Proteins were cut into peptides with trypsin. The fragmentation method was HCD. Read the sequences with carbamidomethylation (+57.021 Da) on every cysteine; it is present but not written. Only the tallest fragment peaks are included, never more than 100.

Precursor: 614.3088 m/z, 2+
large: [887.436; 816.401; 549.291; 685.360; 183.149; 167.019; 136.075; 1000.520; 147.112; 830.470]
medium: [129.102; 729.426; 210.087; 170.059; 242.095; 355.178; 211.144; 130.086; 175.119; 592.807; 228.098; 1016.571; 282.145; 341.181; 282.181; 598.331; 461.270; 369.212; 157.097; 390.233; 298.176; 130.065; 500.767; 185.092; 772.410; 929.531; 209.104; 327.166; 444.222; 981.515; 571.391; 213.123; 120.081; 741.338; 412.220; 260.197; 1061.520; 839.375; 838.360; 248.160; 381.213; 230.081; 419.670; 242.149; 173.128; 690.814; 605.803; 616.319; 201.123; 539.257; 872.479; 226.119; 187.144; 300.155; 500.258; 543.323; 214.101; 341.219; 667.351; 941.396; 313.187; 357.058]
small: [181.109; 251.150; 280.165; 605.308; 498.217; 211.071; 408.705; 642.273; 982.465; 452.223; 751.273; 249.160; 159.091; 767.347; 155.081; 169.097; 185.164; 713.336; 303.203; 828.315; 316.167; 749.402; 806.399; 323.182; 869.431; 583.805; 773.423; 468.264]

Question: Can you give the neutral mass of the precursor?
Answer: Take the m/z, subtract 1.00728, multiply what remains by 2, and you get 1226.603 Da.

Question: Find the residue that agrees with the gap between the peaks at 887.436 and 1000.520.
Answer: Measured gap 113.084 versus residue mass 113.084: a match to leucine or isoleucine (L/I).

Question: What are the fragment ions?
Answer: 147.112 [y_1 +K]; 303.203 [y_3 +GV]; 390.233 [y_4 +S]; 461.270 [y_5 +A]; 598.331 [y_6 +H]; 685.360 [y_7 +S]; 816.401 [y_8 +M]; 408.705 [y_8++]; 887.436 [y_9 +A]; 444.222 [y_9++]; 1000.520 [y_10 +L]; 500.767 [y_10++]; 549.291 [y_11++ +P]; 228.098 [b_2 +[Carbamyl]-SP]; 341.181 [b_3 +L]; 412.220 [b_4 +A]; 767.347 [b_7 +MSH]; 129.102 [y_1-H2O]; 130.086 [y_1-NH3]; 667.351 [y_7-H2O]; 869.431 [y_9-H2O]; 210.087 [b_2-H2O]; 313.187 [a_3]; 605.308 [parent-H2O++]; 605.803 [parent-NH3++]; 157.097 [GV internal]; 181.109 [HA-CO internal]; 183.149 [PL-CO internal]; 209.104 [HA internal]; 211.144 [PL internal]; 282.181 [PLA internal]; 316.167 [LAM internal]

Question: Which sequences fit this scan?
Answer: [Carbamyl]-SPLAMSHASGVK
P(correct): 0.99

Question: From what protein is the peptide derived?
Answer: Lysine-rich nucleolar protein 1 (KNOP1, Q1ED39), residues 119 to 130.